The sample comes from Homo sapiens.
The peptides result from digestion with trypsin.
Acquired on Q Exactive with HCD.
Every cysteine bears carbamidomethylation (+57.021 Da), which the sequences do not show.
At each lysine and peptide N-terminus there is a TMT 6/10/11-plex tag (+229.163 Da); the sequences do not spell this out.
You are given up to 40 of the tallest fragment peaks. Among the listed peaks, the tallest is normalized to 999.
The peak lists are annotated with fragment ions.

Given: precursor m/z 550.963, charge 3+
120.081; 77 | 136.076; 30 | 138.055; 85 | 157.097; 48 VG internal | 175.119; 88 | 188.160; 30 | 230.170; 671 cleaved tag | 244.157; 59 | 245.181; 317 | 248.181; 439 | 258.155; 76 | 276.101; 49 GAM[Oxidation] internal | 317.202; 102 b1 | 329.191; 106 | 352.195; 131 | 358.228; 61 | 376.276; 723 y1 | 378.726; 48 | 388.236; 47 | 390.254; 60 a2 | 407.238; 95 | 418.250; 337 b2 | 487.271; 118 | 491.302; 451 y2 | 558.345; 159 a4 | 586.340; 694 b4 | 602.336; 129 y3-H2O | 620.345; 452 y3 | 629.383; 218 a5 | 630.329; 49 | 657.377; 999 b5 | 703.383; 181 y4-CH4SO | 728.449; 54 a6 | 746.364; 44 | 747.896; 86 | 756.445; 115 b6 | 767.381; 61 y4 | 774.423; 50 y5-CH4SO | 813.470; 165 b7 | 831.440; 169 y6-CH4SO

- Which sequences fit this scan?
  STPAAVGAM[Oxidation]EDK [99%]

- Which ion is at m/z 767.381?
  The ion observed at m/z 767.381 is y4. It represents the last 4 residues (MEDK), charge 1+.